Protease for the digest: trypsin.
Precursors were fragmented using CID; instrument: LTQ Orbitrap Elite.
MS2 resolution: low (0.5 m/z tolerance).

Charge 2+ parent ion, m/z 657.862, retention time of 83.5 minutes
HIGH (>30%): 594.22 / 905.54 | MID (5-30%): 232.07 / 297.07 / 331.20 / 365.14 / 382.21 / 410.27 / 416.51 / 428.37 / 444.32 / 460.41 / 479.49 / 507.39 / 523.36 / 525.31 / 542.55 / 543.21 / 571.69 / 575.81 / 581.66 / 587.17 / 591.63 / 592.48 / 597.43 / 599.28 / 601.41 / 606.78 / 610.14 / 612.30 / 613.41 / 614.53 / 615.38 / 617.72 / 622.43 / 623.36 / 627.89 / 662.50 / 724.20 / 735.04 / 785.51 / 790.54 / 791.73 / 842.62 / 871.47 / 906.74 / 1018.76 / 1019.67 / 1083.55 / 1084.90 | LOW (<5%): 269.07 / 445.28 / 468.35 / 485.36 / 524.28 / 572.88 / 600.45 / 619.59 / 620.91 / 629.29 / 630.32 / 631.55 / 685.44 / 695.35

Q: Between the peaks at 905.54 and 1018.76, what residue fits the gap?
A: Subtraction gives 113.22, which matches the residue mass of leucine or isoleucine (L/I) (113.08).

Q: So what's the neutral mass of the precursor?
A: 1313.709 Da, obtained as 2 × (m/z − 1.00728).

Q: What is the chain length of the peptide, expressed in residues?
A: It contains 13 residues.

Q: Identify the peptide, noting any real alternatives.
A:
1) AGPALDQAFLVGR (0.99)

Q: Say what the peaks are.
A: 232.07 -> y2 +GR, 331.20 -> y3 +V, 444.32 -> y4 +L, 662.50 -> y6 +AF, 790.54 -> y7 +Q, 905.54 -> y8 +D, 1018.76 -> y9 +L, 594.22 -> y11++ +PA, 622.43 -> y12++ +G, 410.27 -> b5, 525.31 -> b6 +D, 871.47 -> b9 +QAF, 1083.55 -> b11 +LV, 613.41 -> y12-H2O++, 507.39 -> b6-H2O, 382.21 -> a5, 445.28 -> y4 isotope, 791.73 -> y7 isotope, 906.74 -> y8 isotope, 1019.67 -> y9 isotope

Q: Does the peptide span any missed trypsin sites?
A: Missed cleavages: none.

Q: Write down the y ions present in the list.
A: y2, y3, y4, y6, y7, y8, y9, y11 and y12.

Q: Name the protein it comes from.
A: Ammonium transporter (CFC21_074800, A0A9R1HP42, Triticum aestivum), residues 93 to 105 (shared; other genes: 3).

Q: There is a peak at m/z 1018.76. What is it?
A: m/z 1018.76 represents y9, namely the last 9 residues (LDQAFLVGR), charge 1+.